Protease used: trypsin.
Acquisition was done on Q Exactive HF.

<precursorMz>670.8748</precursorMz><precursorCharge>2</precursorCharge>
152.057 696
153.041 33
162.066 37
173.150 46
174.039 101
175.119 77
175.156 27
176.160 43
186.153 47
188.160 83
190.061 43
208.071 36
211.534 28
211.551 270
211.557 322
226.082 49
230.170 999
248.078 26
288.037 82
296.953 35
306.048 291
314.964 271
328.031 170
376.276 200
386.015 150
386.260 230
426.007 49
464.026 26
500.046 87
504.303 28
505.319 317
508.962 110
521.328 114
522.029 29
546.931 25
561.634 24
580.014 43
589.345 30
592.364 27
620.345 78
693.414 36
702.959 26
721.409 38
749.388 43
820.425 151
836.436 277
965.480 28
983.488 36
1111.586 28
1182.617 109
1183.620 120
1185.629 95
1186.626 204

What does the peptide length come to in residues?
Its length is 7 residues.

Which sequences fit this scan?
YK[TMT6plex]AEDEK[TMT6plex] (firm)

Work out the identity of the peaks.
y1 376.276
y2 505.319
y3 620.345
y4 749.388
y5 820.425
y6^2+ 589.345
b2 521.328
b3 592.364
b4 721.409
b5 836.436
b6 965.480
b2-NH3 504.303
a4 693.414
whole tag 230.170